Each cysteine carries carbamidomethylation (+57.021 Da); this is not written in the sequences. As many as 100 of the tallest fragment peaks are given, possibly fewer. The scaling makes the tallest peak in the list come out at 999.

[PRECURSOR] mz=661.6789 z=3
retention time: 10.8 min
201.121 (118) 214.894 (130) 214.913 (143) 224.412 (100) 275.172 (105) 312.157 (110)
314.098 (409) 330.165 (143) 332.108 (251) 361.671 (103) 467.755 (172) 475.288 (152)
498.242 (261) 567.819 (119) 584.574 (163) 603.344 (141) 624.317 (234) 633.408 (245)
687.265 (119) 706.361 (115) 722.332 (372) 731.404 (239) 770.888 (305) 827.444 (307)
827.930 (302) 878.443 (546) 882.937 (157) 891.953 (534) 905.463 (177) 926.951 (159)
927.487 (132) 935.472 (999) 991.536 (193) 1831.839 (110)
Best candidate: LSELERPHK(lac)VSHGHER (speculative)
Identified fragments: y4 = 498.242; y6 = 722.332; y6++ = 361.671; y11++ = 706.361; y12++ = 770.888; y14++ = 891.953; y15++ = 935.472; b2 = 201.121; b3 = 330.165; y14-H2O++ = 882.937; y15-NH3++ = 926.951; b3-H2O = 312.157

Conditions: Sample: Homo sapiens. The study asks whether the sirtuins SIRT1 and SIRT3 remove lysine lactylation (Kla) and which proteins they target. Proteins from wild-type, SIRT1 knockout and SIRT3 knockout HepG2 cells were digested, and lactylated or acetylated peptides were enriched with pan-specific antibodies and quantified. Conditions of this sample: strain: HepG2; material: cells; health: hepatoblastoma; genotype: SIRT1 knockout; extract: lysine lactylation peptide enrichment (pan anti-Kla). The peptides come from proteins digested with trypsin. Tandem mass spectra were obtained on Q Exactive HF by means of HCD fragmentation.